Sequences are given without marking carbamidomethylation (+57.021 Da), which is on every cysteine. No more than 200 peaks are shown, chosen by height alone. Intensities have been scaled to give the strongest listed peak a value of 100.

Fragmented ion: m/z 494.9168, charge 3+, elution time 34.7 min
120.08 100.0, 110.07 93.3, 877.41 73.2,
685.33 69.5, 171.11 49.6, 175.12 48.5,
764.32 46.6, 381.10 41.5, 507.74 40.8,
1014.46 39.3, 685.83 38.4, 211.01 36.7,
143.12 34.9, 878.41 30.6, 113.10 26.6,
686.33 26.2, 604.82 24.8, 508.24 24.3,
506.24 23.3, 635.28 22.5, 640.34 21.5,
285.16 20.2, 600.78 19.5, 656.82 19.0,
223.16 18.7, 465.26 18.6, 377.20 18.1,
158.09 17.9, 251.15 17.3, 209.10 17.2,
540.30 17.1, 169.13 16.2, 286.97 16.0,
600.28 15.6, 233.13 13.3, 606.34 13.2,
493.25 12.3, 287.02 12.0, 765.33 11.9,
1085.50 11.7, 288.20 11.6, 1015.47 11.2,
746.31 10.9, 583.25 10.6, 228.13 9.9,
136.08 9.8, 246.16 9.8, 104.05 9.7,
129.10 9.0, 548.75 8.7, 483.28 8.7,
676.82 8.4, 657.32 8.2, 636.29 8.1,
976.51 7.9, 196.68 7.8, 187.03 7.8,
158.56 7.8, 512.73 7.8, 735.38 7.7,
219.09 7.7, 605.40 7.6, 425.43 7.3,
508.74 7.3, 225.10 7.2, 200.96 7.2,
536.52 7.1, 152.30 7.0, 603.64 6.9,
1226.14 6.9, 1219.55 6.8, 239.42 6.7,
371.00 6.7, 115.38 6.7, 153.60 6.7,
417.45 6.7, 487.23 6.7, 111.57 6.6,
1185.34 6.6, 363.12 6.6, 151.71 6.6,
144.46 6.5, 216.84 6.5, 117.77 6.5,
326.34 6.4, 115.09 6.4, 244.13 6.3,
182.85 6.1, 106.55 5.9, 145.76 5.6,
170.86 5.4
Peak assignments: immonium M = 104.05, immonium H = 110.07, a2 = 143.12, y1-17 = 158.09, b2 = 171.11, y1 = 175.12, internal-AH = 209.10, internal-HL-28 = 223.16, internal-LN = 228.13, y2 = 246.16, internal-HL = 251.15, internal-GLN = 285.16, y3 = 377.20, y4 = 506.24, y8(2+) = 507.74, y8(2+) M+1 = 508.24, y8(2+) M+2 = 508.74, y10(2+) = 600.28, y10(2+) M+1 = 600.78, b6 = 606.34, y5 = 635.28, y5 M+1 = 636.29, y11(2+) = 656.82, y11(2+) M+1 = 657.32, y12-17(2+) = 676.82, y12(2+) = 685.33, y12(2+) M+1 = 685.83, y12(2+) M+2 = 686.33, y6-18 = 746.31, y6 = 764.32, y6 M+1 = 765.33, y7 = 877.41, y7 M+1 = 878.41, y8 = 1014.46, y8 M+1 = 1015.47, y9 = 1085.50
Plausible peptides: {"LGLNAHLEEEMAR": "99%"}
Formula: C62H103N19O21S
Precursor mass error: -0.7 ppm
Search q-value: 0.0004
From protein: Nitrite reductase (NADH) large subunit (nirB, P08201)
Position in protein: 773-785
Organism: Escherichia coli

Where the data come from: Sample from Escherichia coli. Sample conditions: strain: K-12 BW25113; material: cell lysate (soluble high molecular weight proteome); treatment: crosslinked with disuccinimidyl suberate; extract: SEC fractions pooled, SCX and hSAX fractionation; fraction: SCX 18, hSAX 10. Digestion was done with trypsin. Run on Q Exactive.